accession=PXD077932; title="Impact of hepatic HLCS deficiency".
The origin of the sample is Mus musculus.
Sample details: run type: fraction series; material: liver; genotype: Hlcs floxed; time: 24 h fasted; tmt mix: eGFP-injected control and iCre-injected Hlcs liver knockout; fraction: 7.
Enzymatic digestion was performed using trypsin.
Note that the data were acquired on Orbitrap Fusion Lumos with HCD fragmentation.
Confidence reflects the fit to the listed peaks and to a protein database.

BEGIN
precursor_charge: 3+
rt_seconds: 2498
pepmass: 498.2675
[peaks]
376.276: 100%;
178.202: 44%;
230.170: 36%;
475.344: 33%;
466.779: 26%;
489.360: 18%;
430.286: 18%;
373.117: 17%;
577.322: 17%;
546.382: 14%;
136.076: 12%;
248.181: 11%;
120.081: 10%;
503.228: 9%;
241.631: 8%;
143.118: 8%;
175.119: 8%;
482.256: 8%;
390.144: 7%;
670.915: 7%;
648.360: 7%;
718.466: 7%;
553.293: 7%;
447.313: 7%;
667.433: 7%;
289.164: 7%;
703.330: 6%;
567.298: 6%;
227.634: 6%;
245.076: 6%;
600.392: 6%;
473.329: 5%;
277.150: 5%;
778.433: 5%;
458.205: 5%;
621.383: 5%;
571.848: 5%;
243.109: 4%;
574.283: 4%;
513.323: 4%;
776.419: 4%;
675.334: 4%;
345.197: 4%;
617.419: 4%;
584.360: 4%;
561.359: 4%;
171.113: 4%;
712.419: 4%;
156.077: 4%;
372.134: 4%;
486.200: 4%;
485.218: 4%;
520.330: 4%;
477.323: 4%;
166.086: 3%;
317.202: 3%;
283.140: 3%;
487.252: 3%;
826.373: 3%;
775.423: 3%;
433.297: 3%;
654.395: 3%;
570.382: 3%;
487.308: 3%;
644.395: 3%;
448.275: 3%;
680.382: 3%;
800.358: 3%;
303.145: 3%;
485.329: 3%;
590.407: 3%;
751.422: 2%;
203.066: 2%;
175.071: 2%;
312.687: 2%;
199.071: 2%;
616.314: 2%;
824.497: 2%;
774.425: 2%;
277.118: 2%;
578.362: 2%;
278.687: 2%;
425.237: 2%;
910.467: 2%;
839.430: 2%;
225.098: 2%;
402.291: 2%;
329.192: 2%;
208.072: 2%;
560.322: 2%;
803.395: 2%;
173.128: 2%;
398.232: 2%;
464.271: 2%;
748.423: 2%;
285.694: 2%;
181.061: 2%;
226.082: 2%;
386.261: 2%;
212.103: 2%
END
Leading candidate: QNM(ox)ILSDEAVK(tmt) (0.99)
Mods: oxidation on M3 and a TMT 6/10/11-plex tag on K11; Calculated monoisotopic mass: 1491.7806 Da; Precursor error: +0.1 ppm; Explained intensity: 34%; Backbone bonds with an ion: 7 of 10; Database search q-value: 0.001; Protein match: Transport and Golgi organization protein 1 homolog (Mia3, Q8BI84); Location: 1281-1291; Protein's organism: Mus musculus
Peak assignments: 376.276: y1; 230.170: cleaved tag; 475.344: y2; 373.117: b3-NH3; 546.382: y3; 503.228: b4; 390.144: b3; 243.109: b2; 372.134: b3-H2O; 486.200: b4-NH3; 485.218: b4-H2O; 800.358: b7-H2O; 616.314: b5; 225.098: b2-H2O; 226.082: b2-NH3